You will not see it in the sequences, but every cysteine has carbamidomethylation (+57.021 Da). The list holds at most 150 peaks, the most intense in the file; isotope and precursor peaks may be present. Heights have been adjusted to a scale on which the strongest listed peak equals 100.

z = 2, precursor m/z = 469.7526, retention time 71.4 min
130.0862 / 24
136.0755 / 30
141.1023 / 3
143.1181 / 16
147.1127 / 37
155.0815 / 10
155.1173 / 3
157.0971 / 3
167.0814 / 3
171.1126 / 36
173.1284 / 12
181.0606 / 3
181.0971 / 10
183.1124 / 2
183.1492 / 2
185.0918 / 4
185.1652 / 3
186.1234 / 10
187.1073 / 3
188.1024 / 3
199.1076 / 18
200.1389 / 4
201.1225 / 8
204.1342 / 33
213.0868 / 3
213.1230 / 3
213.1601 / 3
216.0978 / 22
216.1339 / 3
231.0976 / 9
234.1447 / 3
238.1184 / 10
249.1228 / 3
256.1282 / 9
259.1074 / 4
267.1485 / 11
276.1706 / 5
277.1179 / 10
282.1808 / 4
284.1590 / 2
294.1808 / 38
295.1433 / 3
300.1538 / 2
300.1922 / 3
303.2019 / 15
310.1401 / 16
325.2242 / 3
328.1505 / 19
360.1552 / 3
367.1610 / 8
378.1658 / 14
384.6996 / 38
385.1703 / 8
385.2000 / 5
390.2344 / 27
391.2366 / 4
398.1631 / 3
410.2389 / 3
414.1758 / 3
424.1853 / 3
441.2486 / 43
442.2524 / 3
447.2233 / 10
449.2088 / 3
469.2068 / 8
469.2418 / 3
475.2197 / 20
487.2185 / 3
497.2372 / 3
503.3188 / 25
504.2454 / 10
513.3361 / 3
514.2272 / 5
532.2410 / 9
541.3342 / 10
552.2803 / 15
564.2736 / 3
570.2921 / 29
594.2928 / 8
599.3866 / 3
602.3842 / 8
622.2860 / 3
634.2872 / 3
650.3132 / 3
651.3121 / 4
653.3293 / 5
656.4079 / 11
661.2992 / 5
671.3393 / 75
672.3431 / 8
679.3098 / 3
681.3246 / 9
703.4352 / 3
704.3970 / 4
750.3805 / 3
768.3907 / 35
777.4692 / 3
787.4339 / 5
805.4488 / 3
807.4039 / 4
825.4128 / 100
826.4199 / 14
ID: IGPTEFFK
Confidence: confident
Theoretical neutral mass: 937.4909 Da
Error: -0.3 ppm
Share of listed intensity explained: 64%
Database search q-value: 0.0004
From protein: Amine oxidase domain-containing protein (KK1_025994, A0A151SBF7)
Precursor neutral mass: 937.491 Da
Order taken from the database: none
What each peak is:
y1-NH3: 130.09
a2: 143.12
y1: 147.11
int GP: 155.08
b2: 171.11
int PT-H2O: 181.10
int PT: 199.11
int TE-H2O: 213.09
int TE: 231.10
int GPT-H2O: 238.12
int EF-CO: 249.12
int GPT: 256.13
int EF-H2O: 259.11
int FF-CO: 267.15
y2-H2O: 276.17
int EF: 277.12
y2: 294.18
int FF: 295.14
int PTE-H2O: 310.14
int PTE: 328.15
int TEF-H2O: 360.16
int TEF: 378.17
y6++: 384.70
int GPTE: 385.17
y6++ isotope: 385.20
int EFF: 424.19
y3: 441.25
y3 isotope: 442.25
int PTEF: 475.22
y4-H2O: 552.28
y4: 570.29
int PTEFF: 622.29
y5-H2O: 653.33
y5: 671.34
y5 isotope: 672.34
y6-H2O: 750.38
y6: 768.39
y7-H2O: 807.40
y7: 825.41
y7 isotope: 826.42
Probable co-eluting peptide: KLGLEYTVISVGK [z=3] - y2 204.13, y3 303.20, y4 390.23, y5 503.32, b5 541.33, y6 602.38, y7 703.44, b6 704.40, b7 805.45

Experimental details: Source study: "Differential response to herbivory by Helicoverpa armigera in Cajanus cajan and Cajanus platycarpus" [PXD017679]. Biological source: Cajanus cajan. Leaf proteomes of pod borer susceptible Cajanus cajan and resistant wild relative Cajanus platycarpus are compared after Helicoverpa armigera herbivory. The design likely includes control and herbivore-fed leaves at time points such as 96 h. Conditions of this sample: material: leaf. The peptides come from proteins digested with trypsin. The instrument used was Q Exactive HF.